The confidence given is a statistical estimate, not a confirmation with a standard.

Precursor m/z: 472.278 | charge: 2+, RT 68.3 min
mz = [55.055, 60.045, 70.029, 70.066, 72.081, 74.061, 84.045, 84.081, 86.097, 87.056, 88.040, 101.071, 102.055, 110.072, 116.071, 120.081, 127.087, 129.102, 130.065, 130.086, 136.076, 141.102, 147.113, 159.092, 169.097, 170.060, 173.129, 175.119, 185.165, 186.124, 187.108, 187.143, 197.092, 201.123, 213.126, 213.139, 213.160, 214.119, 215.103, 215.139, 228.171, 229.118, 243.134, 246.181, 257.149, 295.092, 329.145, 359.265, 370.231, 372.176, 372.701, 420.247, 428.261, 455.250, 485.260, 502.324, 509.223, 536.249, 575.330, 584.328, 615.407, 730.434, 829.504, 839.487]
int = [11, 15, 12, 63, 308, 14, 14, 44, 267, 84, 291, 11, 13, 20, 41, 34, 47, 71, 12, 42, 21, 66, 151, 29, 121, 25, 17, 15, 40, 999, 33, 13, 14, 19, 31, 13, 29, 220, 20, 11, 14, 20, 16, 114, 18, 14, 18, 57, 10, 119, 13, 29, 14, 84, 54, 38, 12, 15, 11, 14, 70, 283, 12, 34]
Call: NVDLE[Methyl]IVK 0.90
Mods: methylation on E5 | Explained intensity: 79% | Backbone bonds with an ion: 7 of 7 | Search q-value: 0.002 | Protein's organism: Cryptococcus neoformans | Precursor neutral mass: 942.541 Da | Residues the ladder does not order: none
Interpreted peaks:
* 72.081 = immonium V
* 84.081 = immonium K-NH3
* 86.097 = immonium L/I
* 87.056 = a1
* 88.040 = immonium D
* 129.102 = y1-H2O
* 130.086 = y1-NH3
* 147.113 = y1
* 185.165 = int(IV-CO)
* 186.124 = a2
* 187.108 = int(VD-CO)
* 197.092 = b2-NH3
* 201.123 = int(DL-CO)
* 213.160 = int(IV)
* 214.119 = b2
* 215.103 = int(VD)
* 228.171 = y2-H2O
* 229.118 = int(DL)
* 246.181 = y2
* 257.149 = int(LE[Methyl])
* 329.145 = b3
* 359.265 = y3
* 370.231 = int(LE[Methyl]I)
* 372.176 = int(DLE[Methyl])
* 485.260 = int(DLE[Methyl]I)
* 502.324 = y4
* 615.407 = y5
* 730.434 = y6
* 829.504 = y7

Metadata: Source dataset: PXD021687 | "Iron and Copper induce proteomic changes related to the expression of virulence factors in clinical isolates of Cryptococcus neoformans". Sampled organism(s): Cryptococcus neoformans VNI. Conditions of this sample: strain: clinical isolate 2807 (VNI); material: cytoplasmic protein extract of yeast cells; medium: minimal medium. Enzymatic digestion was performed using trypsin. Run on Q Exactive HF.